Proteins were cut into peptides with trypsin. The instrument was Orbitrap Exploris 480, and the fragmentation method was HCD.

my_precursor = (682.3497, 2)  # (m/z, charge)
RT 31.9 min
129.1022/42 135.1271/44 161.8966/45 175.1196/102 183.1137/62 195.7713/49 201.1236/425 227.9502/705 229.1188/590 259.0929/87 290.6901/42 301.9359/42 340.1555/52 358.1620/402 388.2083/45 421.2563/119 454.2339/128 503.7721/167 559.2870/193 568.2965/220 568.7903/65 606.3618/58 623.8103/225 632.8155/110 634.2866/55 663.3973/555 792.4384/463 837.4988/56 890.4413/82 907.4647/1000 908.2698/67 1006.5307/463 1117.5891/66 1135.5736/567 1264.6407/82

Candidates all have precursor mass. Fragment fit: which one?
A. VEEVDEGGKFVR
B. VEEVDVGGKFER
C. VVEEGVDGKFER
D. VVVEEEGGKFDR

Best fit: A
b and y ions that find a matching peak: 14 for A, 12 for B, 5 for C and 3 for D.

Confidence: 99%
Peaks accounted for:
ion	m/z
y8	907.4647
b2	229.1188
y10	1135.5736
y6	663.3973
y7	792.4384
y9	1006.5307
a2	201.1236
b3	358.1620
y11-18(2+)	623.8103
y10(2+)	568.2965
y10-18(2+)	559.2870
y9(2+)	503.7721
y8(2+)	454.2339
y3	421.2563
y11(2+)	632.8155
y1	175.1196
EE internal	259.0929
y8-17	890.4413
y11	1264.6407
b3-18	340.1555
y7-17(2+)	388.2083